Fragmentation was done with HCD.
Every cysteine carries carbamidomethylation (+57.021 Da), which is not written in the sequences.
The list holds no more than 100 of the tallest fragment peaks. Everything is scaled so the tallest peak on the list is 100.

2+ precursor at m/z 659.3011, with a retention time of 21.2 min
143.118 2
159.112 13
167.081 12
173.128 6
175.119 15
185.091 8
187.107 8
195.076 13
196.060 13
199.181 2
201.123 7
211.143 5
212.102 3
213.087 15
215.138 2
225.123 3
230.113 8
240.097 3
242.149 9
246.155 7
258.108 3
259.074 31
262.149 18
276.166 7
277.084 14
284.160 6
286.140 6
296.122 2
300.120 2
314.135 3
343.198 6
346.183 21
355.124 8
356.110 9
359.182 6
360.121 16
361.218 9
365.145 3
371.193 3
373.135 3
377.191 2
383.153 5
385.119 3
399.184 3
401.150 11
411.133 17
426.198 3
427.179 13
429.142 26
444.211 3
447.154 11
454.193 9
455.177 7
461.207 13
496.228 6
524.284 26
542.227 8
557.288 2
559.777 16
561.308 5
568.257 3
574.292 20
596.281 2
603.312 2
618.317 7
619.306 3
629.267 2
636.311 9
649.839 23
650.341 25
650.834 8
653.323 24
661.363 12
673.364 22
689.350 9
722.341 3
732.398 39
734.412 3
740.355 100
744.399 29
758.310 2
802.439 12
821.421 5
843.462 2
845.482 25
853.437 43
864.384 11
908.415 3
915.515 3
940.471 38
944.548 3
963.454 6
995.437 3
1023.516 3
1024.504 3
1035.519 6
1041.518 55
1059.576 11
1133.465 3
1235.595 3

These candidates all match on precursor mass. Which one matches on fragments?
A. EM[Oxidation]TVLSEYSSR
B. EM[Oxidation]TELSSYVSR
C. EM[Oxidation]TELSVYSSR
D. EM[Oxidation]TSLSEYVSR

EM[Oxidation]TSLSEYVSR, option D. In terms of matched b and y ions, the counts are 5 for A, 7 for B, 5 for C and 10 for D.

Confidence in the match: 99%
Peak identities: 175.12 y1 +R; 262.15 y2 +S; 361.22 y3 +V; 524.28 y4 +Y; 653.32 y5 +E; 740.36 y6 +S; 853.44 y7 +L; 940.47 y8 +S; 1041.52 y9 +T; 277.08 b2 +EM[Oxidation]; 722.34 y6-18; 1023.52 y9-18; 213.09 b2-64; 259.07 b2-18; 314.14 b3-64; 360.12 b3-18; 447.15 b4-18